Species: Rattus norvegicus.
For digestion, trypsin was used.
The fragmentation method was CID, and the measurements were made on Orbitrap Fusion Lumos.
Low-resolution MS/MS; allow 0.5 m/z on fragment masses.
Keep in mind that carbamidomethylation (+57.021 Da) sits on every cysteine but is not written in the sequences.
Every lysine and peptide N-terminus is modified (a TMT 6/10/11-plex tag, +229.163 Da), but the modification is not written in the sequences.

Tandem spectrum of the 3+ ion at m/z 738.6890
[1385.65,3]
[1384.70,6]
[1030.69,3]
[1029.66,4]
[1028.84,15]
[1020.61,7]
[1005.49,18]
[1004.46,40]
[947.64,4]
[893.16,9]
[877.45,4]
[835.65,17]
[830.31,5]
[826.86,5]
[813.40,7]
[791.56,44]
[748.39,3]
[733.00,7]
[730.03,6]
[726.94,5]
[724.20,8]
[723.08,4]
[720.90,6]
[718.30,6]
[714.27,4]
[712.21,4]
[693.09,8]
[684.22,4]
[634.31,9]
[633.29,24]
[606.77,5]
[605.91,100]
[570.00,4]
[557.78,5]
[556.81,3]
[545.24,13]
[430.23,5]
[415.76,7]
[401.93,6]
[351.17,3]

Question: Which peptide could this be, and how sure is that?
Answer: AEDREPPADGAQDATGTQR
How sure: very high, 99%

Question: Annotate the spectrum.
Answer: b9^2 at 605.91, b13^2 at 791.56, y10 at 1004.46, y6 at 633.29, y10+i at 1005.49, y16^2 at 835.65, b3 at 545.24, y17^2 at 893.16, y14^2 at 693.09, b18^2 at 1020.61, b5^2 at 415.76, b5-NH3 at 813.40, y14 at 1384.70, b2 at 430.23, b5 at 830.31, b15^2 at 877.45, y7 at 748.39, b4^2 at 351.17, y14+i at 1385.65

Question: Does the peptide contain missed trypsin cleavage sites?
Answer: The sequence shows 1: after R4.

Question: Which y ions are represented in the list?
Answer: y6, y7, y10, y14, y16 and y17.

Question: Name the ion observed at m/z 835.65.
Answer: At m/z 835.65: y16^2, corresponding to the last 16 residues (REPPADGAQDATGTQR), charge 2+.

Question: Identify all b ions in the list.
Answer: b2, b3, b4, b5, b9, b13, b15 and b18.